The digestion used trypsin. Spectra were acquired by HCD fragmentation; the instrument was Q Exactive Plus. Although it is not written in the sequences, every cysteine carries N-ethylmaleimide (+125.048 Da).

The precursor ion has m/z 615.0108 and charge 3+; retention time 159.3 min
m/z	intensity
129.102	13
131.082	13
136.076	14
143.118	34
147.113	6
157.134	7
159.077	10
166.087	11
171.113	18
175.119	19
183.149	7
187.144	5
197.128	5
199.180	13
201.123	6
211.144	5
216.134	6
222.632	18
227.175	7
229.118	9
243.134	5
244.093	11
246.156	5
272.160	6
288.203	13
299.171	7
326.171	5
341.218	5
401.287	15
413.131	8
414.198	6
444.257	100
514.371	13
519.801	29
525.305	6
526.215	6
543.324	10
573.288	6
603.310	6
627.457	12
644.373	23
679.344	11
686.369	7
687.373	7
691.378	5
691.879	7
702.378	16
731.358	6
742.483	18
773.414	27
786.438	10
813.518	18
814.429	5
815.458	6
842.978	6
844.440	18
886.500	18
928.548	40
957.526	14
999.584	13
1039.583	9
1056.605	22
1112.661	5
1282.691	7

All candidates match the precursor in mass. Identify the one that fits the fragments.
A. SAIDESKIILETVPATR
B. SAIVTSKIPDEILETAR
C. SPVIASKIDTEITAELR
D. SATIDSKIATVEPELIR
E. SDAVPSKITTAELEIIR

Answer: A
In terms of matched b and y ions, the counts are 16 for A, 7 for B, 2 for C, 5 for D and 3 for E.

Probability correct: 0.99
Annotated peaks: 131.08: a2, 159.08: b2, 175.12: y1, 197.13: internal VP, 199.18: internal II-CO, 201.12: internal TV, 216.13: internal SK, 222.63: y4++, 227.18: internal II, 229.12: internal ID, 243.13: internal LE, 272.16: b3, 444.26: y4, 543.32: y5, 644.37: y6, 691.38: b13-H2O++, 691.88: b13-NH3++, 731.36: b7, 773.41: y7, 786.44: y14++, 842.98: y15++, 844.44: b8, 886.50: y8, 957.53: b9, 999.58: y9, 1112.66: y10, 1282.69: b12-H2O
Probably co-isolated: AVQDADLLLLR, 2+, precursor 613.86. Ions: 171.11: b2, 288.20: y2, 299.17: b3, 401.29: y3, 414.20: b4, 514.37: y4, 627.46: y5, 742.48: y6, 813.52: y7, 928.55: y8, 1056.61: y9